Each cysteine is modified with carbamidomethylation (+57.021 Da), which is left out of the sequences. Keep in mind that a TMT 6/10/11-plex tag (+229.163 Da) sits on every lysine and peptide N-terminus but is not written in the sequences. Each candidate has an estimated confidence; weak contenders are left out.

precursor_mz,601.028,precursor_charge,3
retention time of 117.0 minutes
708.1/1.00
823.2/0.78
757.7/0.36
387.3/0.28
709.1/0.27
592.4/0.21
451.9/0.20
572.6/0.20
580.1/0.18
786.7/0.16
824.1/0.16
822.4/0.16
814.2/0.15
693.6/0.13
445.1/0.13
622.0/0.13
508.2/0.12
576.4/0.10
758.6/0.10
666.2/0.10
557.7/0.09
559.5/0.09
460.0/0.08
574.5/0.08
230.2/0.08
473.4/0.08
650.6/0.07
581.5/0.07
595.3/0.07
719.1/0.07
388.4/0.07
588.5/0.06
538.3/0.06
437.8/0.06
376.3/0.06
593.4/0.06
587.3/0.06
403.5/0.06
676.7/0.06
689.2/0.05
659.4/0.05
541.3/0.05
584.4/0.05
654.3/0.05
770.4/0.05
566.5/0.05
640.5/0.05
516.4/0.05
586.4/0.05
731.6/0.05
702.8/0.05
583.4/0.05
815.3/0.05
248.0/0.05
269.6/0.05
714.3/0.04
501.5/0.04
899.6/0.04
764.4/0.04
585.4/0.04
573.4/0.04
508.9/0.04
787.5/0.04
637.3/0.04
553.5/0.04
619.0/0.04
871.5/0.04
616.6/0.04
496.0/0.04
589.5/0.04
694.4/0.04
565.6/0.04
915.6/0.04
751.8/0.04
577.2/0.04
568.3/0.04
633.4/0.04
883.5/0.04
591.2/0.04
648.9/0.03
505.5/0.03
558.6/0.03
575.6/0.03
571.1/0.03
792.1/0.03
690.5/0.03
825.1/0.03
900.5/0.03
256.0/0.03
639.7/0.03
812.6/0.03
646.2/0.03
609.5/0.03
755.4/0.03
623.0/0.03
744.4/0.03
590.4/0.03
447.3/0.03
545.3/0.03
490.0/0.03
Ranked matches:
#1 WKEIQVGDVIR, 98%
Modified residues: only the fixed ones | Elemental formula: C77[13C]8H139N19[15N]2O21 | Monoisotopic mass: 1800.0663 Da | Intensity explained: 33% | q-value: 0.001 | Protein: Phospholipid-transporting ATPase IC (ATP8B1, O43520) | Protein's organism: Homo sapiens | Neutral mass: 1800.062 Da | Order not fixed by the main ion series: K2-E3, G7-D8
Fragment matches: 708.1 [b8^2] | 757.7 [b9^2] | 387.3 [y3] | 451.9 [b3^2] | 572.6 [b5^2] | 786.7 [y7] | 814.2 [b10^2] | 693.6 [y10^2] | 622.0 [b6^2] | 559.5 [y5] | 899.6 [y8] | 787.5 [y7+i] | 900.5 [y8+i]

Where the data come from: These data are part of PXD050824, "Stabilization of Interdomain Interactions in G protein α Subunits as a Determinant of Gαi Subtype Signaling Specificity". Source species: Homo sapiens. Proteins were cut into peptides with trypsin. Instrument: Orbitrap Fusion, CID. Fragments were measured at unit resolution, so match them within 0.5 m/z.